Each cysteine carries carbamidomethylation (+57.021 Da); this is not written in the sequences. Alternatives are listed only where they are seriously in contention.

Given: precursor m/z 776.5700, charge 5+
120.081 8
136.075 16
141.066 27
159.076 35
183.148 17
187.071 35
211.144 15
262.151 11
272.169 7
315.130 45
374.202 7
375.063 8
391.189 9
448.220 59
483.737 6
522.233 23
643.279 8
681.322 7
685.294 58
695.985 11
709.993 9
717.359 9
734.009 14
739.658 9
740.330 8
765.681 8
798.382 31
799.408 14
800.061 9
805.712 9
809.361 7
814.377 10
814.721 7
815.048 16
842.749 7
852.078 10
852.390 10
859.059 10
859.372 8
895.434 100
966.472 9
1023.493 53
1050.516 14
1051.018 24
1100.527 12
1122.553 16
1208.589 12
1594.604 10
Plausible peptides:
- GEQMASYFGHSVAVTDVNGDGRHDLLVGAPLYMESR	strong, 90%
Mods: none
Calculated mass: 3877.8152 Da
Error: -0.4 ppm
Matched intensity: 67%
From protein: Integrin alpha-IIb (ITGA2B, P08514)
Taxon: Homo sapiens
Measured neutral mass: 3877.814 Da
Order taken from the database: G1-E2, M4-V17, N18-L26, S35-R36
Assigned peaks:
120.081  Imm-F
136.075  Imm-Y
159.076  a2+
183.148  int PL-CO
187.071  b2+
211.144  int PL
262.151  y2+
315.130  b3+
391.189  y3+
448.220  y7++
483.737  y8++
522.233  y4+
685.294  y5+
798.382  y6+
895.434  y7+
966.472  y8+
1023.493  y9+
1050.516  y19++
1051.018  y19++ 13C
1122.553  y10+

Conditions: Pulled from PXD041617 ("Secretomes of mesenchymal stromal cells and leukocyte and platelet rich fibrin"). The sample was prepared from Homo sapiens. Conditions of this sample: material: L-PRF conditioned medium; extract: conditioned medium, 3 kDa ultrafiltration. The proteins were cleaved with trypsin. How were the spectra acquired? On LTQ Orbitrap Elite, using HCD.